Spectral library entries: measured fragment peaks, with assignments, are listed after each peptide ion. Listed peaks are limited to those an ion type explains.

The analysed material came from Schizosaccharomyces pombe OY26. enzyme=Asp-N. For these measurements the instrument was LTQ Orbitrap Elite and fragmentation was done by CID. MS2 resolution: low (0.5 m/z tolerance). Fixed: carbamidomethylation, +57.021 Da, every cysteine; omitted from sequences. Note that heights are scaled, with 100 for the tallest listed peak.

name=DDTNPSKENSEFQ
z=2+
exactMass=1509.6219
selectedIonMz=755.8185
M/Z & int & Ion \\
1065.43 & 100 & y9 \\
1217.43 & 83 & b11 \\
1364.46 & 57 & b12 \\
294.03 & 54 & y2 \\
1066.47 & 47 & y9 iso1 \\
1365.50 & 45 & b12 iso1 \\
1218.42 & 38 & b11 iso1 \\
682.90 & 23 & b12²⁺ \\
1001.33 & 22 & b9 \\
887.29 & 22 & b8 \\
1200.41 & 20 & b11-NH3 \\
428.09 & 18 & b4-H2O \\
1048.41 & 16 & y9-NH3 \\
406.08 & 14 & y3-NH3 \\
533.28 & 14 & y9²⁺ \\
446.10 & 14 & b4 \\
590.33 & 14 & y10²⁺ \\
314.05 & 13 & b3-H2O \\
1347.45 & 13 & b12-NH3 \\
1199.42 & 12 & b11-H2O \\
1088.38 & 11 & b10 \\
881.36 & 11 & y7 \\
630.02 & 11 & b6 \\
510.19 & 10 & y4 \\
1002.35 & 10 & b9 iso1 \\
END
P(correct): 99%

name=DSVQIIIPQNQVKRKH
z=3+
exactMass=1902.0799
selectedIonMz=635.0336
M/Z & int & Ion \\
568.25 & 100 & y4 \\
680.79 & 50 & y11²⁺ \\
567.61 & 27 & y9²⁺ or y14³⁺ \\
737.30 & 26 & y12²⁺ \\
801.28 & 19 & y13²⁺ or b14-H2O²⁺ \\
543.26 & 17 & b5 \\
792.86 & 17 & y13-NH3²⁺ or y13-H2O²⁺ \\
284.06 & 15 & y2 \\
656.25 & 8 & b6 \\
302.06 & 6 & b3 \\
544.28 & 5 & b5 iso1 \\
769.43 & 5 & b7 \\
END
P(correct): 99%

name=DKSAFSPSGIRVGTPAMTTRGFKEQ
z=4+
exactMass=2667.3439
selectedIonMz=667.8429
M/Z & int & Ion \\
226.05 & 100 & b2-H2O \\
244.11 & 56 & b2 \\
402.17 & 43 & b4 \\
313.16 & 39 & b3-H2O \\
END
P(correct): 99%

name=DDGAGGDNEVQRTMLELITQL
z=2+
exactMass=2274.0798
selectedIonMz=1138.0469
M/Z & int & Ion \\
901.75 & 100 & y15²⁺ or b17²⁺ \\
1914.96 & 72 & b18 \\
1915.99 & 52 & b18 iso1 \\
1688.74 & 49 & b16 \\
1689.71 & 44 & b16 iso1 \\
1559.61 & 43 & b15 \\
1802.80 & 42 & y15 \\
1560.65 & 40 & b15 iso1 \\
1916.94 & 36 & y17 \\
1801.86 & 35 & b17 \\
1446.43 & 31 & b14 \\
1803.79 & 18 & y15 iso1 \\
780.33 & 16 & b15²⁺ \\
1214.60 & 16 & b12 \\
1217.63 & 15 & y10 \\
1444.74 & 14 & y12 \\
1215.56 & 13 & b12 iso1 \\
1315.53 & 13 & b13 \\
1316.55 & 12 & b13 iso1 \\
716.39 & 11 & y6 \\
588.13 & 11 & b7 \\
361.30 & 10 & y3 \\
587.32 & 10 & y5 \\
942.55 & 9 & y8-H2O \\
END
P(correct): 99%

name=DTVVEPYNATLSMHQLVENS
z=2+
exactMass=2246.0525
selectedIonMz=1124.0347
M/Z & int & Ion \\
1703.89 & 100 & y15 \\
1704.95 & 96 & y15 iso1 \\
1044.49 & 68 & y9 \\
1258.68 & 32 & y11 \\
1900.21 & 30 & b17 iso1 \\
1259.71 & 27 & y11 iso1 \\
1899.21 & 27 & b17 \\
1045.46 & 27 & y9 iso1 \\
1027.51 & 26 & y9-NH3 \\
1186.65 & 23 & b11-NH3 \\
1686.92 & 21 & b15 \\
826.43 & 21 & y7 \\
1800.09 & 21 & b16 \\
1329.73 & 21 & y12 \\
1833.06 & 19 & y16 \\
1072.53 & 19 & b10-H2O \\
1203.72 & 18 & b11 \\
1157.62 & 17 & y10 \\
957.58 & 17 & y8 \\
544.43 & 15 & b5 \\
989.61 & 15 & b9 \\
1185.75 & 14 & b11-H2O \\
1443.81 & 14 & y13 \\
1687.94 & 13 & b15 iso1 \\
990.68 & 12 & b9 iso1 \\
1834.07 & 12 & y16 iso1 \\
1800.90 & 10 & b16 iso1 \\
958.55 & 9 & y8 iso1 \\
1028.54 & 9 & y9-NH3 iso1 \\
1204.66 & 9 & b11 iso1 \\
END
P(correct): 99%